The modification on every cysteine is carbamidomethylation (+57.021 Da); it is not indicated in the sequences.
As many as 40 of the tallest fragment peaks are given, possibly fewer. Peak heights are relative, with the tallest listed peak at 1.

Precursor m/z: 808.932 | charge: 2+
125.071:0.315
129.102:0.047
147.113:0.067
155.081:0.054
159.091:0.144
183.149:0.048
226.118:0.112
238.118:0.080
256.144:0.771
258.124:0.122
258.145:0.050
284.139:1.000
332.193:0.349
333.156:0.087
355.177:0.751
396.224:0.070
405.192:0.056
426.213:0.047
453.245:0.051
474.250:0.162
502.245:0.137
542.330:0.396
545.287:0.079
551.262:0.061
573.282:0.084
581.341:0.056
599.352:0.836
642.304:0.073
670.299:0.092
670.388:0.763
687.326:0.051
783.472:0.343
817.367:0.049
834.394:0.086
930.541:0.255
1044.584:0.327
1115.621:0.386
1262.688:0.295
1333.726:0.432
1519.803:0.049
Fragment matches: y1 = 147.113, y3 = 332.193, y5 = 542.330, y6 = 599.352, y7 = 670.388, y8 = 783.472, y9 = 930.541, y10 = 1044.584, y11 = 1115.621, y12 = 1262.688, y13 = 1333.726, y14 = 1519.803, b2 = 284.139, b3 = 355.177, b4 = 502.245, b5 = 573.282, b6 = 687.326, b7 = 834.394, y1-H2O = 129.102, y2-NH3 = 258.145, b6-NH3 = 670.299, b7-NH3 = 817.367, a2 = 256.144, a4 = 474.250, a5 = 545.287, internal GP = 155.081, internal AGP = 226.118, internal WA = 258.124, internal FAN = 333.156, internal PIGQ = 396.224, internal WAF = 405.192, imm W = 159.091
Suggested sequence: PWAFANFIAGPIGQK
How sure: 99%
Chemical formula: C79H113N19O18 | Theoretical neutral mass: 1615.8511 Da | Bonds covered: 12 of 14 | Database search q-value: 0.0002 | Neutral mass: 1615.849 Da | Stretches of unproven order: P11-I12, G13-Q14

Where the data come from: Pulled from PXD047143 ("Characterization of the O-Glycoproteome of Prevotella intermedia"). The material is from Prevotella intermedia ATCC 25611 = DSM 20706. Experimental condition: strain: ATCC 25611. enzyme=trypsin. These spectra were measured on Orbitrap Fusion Lumos.